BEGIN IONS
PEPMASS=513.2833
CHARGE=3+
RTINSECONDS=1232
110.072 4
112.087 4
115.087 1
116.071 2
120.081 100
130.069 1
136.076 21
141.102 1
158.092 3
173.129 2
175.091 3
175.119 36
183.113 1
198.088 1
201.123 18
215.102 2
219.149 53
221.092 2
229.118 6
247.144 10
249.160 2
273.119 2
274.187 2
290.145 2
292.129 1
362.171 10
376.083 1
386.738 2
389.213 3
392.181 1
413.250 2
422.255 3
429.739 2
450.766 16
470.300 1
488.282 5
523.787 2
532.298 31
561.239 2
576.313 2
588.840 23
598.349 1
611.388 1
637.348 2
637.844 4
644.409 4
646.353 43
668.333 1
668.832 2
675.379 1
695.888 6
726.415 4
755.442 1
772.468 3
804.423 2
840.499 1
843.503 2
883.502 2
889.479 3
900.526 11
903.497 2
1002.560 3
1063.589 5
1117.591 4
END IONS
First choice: FVDLYGAQK[+28.0313]VVDR (prob. 90%)
Mods: dimethylation on K9
Elemental formula: C71H112N18O20
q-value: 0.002
Protein match: Trifunctional enzyme subunit alpha, mitochondrial (Hadha, Q8BMS1)
Organism: Mus musculus
Measured neutral mass: 1536.828 Da
Stretches of unproven order: none
Marked peaks:
ion	m/z
y1	175.12
y2	290.15
y3	389.21
y4	488.28
y5	644.41
y6	772.47
y6++	386.74
y7	843.50
y7++	422.26
y8	900.53
y8++	450.77
y9	1063.59
y9++	532.30
y10++	588.84
y11++	646.35
y12++	695.89
b2	247.14
b3	362.17
y1-NH3	158.09
y2-NH3	273.12
y6-NH3	755.44
y7-H2O++	413.25
y8-NH3	883.50
y9-NH3++	523.79
y11-H2O++	637.35
y11-NH3++	637.84
a2	219.15
int(DL-CO)	201.12
int(VD)	215.10
int(YG)	221.09
int(DL)	229.12
int(YGA)	292.13
int(DLY)	392.18
int(K[+28.0313]VVD)	470.30
imm R-NH3	112.09
imm F	120.08
imm Y	136.08

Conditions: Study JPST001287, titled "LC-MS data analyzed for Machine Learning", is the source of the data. The biological material was derived from Mus musculus. Method study using machine learning to classify true peptide chromatographic peaks versus noise in LC-MS/MS data. Tryptic digests of a single mouse liver were analysed unlabelled for algorithm training and evaluation, and as a 1:1 mixture of light and heavy dimethyl-labelled peptides for a quantitative test. Conditions of this sample: strain: C57BL/6; material: liver; health: healthy adult male; extract: tryptic and Lys-C peptides; mix: light and heavy dimethyl-labelled liver digest 1:1. The peptides come from proteins digested with trypsin. MS/MS acquired on Q Exactive.